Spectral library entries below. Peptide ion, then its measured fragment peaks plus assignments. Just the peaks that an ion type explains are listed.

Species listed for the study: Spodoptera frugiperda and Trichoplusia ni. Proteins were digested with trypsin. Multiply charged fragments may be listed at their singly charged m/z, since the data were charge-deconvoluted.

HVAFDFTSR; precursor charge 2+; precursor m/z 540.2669
	120.080 → 5 "imm(F)"
	175.119 → 2 "y1"
	209.140 → 42 "a2"
	237.135 → 21 "b2"
	245.125 → 1 "y2-NH3"
	290.162 → 6 "b3-H2O"
	308.172 → 1 "b3"
	510.267 → 13 "y4"
	570.266 → 2 "b5"
	625.299 → 1 "y5"
	772.366 → 8 "y6"
	825.387 → 1 "y7-H2O"
	843.401 → 100 "y7"
	942.470 → 34 "y8"
	1079.523 → 24 "p"
Confidence in the match: very strong

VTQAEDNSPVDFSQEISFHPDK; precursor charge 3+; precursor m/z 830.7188
	120.081 → 17 "imm(F)"
	147.113 → 6 "y1"
	172.108 → 6 "int QA-CO"
	173.129 → 18 "a2"
	183.113 → 14 "b2-H2O"
	200.104 → 7 "int QA"
	201.123 → 12 "b2"
	230.114 → 17 "int TQ"
	235.109 → 6 "int FS"
	262.139 → 10 "y2"
	301.150 → 9 "int TQA"
	311.134 → 4 "int QAE-H2O"
	311.170 → 25 "b3-H2O"
	312.153 → 25 "b3-NH3"
	329.145 → 5 "int QAE"
	329.183 → 8 "b3"
	359.193 → 73 "y3"
	372.167 → 9 "int SFH"
	399.187 → 8 "int SPVD"
	400.221 → 10 "b4"
	459.227 → 5 "int PVDF"
	478.242 → 11 "y4-H2O"
	496.253 → 18 "y4"
	546.253 → 6 "int PVDFS"
	643.319 → 9 "y5"
	725.336 → 6 "y12 2+"
	730.354 → 59 "y6"
	827.358 → 7 "b8-H2O"
	828.348 → 8 "b8-NH3"
	843.438 → 33 "y7"
	845.364 → 9 "b8"
	954.459 → 8 "y8-H2O"
	972.476 → 37 "y8"
	1083.512 → 14 "y9-NH3"
	1100.533 → 26 "y9"
	1136.514 → 4 "y20-H2O 2+"
	1169.555 → 3 "y10-H2O"
	1187.568 → 73 "y10"
	1334.635 → 45 "y11"
	1449.667 → 62 "y12"
	1548.752 → 6 "y13"
	1645.785 → 100 "y14"
	1732.827 → 9 "y15"
	2161.964 → 13 "y19"
Confidence in the match: very strong

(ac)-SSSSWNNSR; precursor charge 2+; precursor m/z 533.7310
	175.121 → 17 "y1"
	199.072 → 18 "b2-H2O"
	376.192 → 20 "y3"
	490.236 → 53 "y4"
	676.323 → 100 "y5"
	763.346 → 94 "y6"
	850.384 → 26 "y7"
Confidence in the match: very strong

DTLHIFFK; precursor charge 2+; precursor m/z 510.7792
	120.081 → 73 "imm(F)"
	129.102 → 90 "y1-H2O"
	130.086 → 56 "y1-NH3"
	147.113 → 100 "y1"
	189.087 → 58 "a2"
	217.082 → 44 "b2"
	223.156 → 20 "int LH-CO"
	251.150 → 49 "int LH"
	294.181 → 57 "y2"
	364.236 → 16 "int LHI"
	402.742 → 25 "y6 2+"
	441.251 → 53 "y3"
	467.223 → 80 "b4"
	501.775 → 16 "p-H2O 2+"
	502.261 → 14 "p-NH3 2+"
	554.336 → 58 "y4"
	562.298 → 13 "b5-H2O"
	580.312 → 69 "b5"
	691.392 → 56 "y5"
	727.381 → 52 "b6"
	804.483 → 23 "y6"
Confidence in the match: very strong